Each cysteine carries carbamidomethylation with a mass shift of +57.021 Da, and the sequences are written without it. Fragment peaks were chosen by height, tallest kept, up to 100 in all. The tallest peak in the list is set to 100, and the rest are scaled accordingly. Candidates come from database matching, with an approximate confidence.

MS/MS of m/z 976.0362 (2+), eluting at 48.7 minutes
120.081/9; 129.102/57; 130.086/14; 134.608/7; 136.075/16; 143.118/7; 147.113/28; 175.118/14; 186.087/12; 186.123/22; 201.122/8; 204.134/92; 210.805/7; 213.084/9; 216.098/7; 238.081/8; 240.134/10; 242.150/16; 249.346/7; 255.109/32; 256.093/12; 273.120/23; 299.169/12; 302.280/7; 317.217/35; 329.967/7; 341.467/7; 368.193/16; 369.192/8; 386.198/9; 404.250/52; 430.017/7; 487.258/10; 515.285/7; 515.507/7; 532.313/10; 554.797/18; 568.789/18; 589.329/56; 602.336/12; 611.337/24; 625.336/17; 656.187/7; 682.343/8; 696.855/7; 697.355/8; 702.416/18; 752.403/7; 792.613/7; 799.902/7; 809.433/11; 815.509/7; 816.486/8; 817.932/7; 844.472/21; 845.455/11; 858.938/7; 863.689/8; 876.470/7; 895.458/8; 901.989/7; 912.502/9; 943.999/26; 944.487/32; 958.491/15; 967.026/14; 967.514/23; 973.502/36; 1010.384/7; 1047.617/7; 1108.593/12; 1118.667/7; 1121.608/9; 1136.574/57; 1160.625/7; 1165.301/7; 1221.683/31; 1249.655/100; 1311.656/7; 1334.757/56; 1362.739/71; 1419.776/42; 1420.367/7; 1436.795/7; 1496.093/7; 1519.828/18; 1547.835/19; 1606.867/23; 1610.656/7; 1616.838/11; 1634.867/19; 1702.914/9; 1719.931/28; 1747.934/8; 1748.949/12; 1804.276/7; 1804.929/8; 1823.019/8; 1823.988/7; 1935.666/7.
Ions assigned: 120.081 -> immonium F; 129.102 -> y1-H2O; 130.086 -> y1-NH3; 136.075 -> immonium Y; 147.113 -> y1; 186.087 -> int QG; 186.123 -> y2-H2O; 201.122 -> int SI; 204.134 -> y2; 216.098 -> int QS; 242.150 -> b2; 255.109 -> int GQS-H2O; 273.120 -> int GQS; 299.169 -> b3; 317.217 -> y3; 404.250 -> y4; 487.258 -> b8^2+; 515.285 -> y5-NH3; 532.313 -> y5; 568.789 -> b9^2+; 589.329 -> y6; 602.336 -> b5; 625.336 -> b10^2+; 702.416 -> y7; 815.509 -> y8; 817.932 -> b14^2+; 844.472 -> b7; 967.026 -> parent-H2O^2+; 967.514 -> parent-NH3^2+; 973.502 -> b8; 1136.574 -> b9; 1249.655 -> b10; 1362.739 -> b11; 1419.776 -> b12; 1519.828 -> a13; 1547.835 -> b13; 1606.867 -> a14; 1616.838 -> b14-H2O; 1634.867 -> b14; 1719.931 -> a15; 1747.934 -> b15; 1748.949 -> b15 13C; 1804.929 -> b16
Candidates:
* LQGFRLEEYLIGQSIGK 0.99
Modified residues: none
Calculated mass: 1950.0575 Da
Precursor error: +0.2 ppm
Order not fixed by the main ion series: L1-Q2, F4-R5, L6-E7

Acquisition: Sample conditions: run type: standard. The peptide ions were fragmented by HCD. Origin: chemical peptide synthesis.